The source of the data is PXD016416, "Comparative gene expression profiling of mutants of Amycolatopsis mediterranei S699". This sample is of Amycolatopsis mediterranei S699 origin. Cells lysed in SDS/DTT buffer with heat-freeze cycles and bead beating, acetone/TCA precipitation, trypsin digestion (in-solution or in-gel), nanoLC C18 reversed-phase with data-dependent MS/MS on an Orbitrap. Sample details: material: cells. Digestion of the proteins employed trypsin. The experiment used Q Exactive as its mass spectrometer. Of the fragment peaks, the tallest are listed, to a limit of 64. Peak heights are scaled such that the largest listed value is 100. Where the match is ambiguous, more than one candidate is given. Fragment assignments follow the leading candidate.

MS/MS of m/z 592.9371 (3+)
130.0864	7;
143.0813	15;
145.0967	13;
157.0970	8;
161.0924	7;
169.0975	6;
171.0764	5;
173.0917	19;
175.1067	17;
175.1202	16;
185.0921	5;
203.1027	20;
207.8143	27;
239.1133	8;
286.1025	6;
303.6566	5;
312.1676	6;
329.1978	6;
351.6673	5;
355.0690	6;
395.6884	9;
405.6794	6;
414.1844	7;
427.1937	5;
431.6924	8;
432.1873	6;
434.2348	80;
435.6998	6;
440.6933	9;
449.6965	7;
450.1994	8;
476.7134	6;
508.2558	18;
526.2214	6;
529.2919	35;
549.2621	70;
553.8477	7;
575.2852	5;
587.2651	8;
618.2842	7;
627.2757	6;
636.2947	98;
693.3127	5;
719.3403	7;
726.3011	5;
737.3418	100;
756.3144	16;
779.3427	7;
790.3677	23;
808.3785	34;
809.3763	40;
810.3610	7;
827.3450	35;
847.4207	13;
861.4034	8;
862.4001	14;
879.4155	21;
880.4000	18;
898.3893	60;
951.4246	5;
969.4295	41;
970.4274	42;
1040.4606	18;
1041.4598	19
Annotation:
y1 +R 175.1202
y4 +STA 434.2348
y5 +D 549.2621
y6 +S 636.2947
y7 +T 737.3418
y8 +A 808.3785
y9 +A 879.4155
b2 +TT 203.1027
b5 +GEH 526.2214
b6 +T 627.2757
b7 +E 756.3144
b8 +A 827.3450
b8 2+ 414.1844
b9 +A 898.3893
b9 2+ 449.6965
b10 +A 969.4295
b11 +A 1040.4606
y6-H2O 618.2842
y8-H2O 790.3677
y8-H2O 2+ 395.6884
y9-H2O 861.4034
y16-NH3 2+ 779.3427
b2-H2O 185.0921
b9-H2O 2+ 440.6933
b10-H2O 951.4246
a2 175.1067
p-NH3 3+ 587.2651
internal AA 143.0813
internal AT-CO 145.0967
internal AT 173.0917
internal HT 239.1133
b9 2+ isotope 450.1994
b10 isotope 970.4274
b11 isotope 1041.4598
Proposed sequence: TTGEHTEAAAATSDSTAR, probability 99%
Monoisotopic mass: 1775.7922 Da
Backbone bonds with an ion: 12 of 17
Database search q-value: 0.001
Protein match: YncI copper-binding domain-containing protein (RAM_00475, A0A9R0NQ68)
Organism: Amycolatopsis mediterranei
Observed mass: 1775.789 Da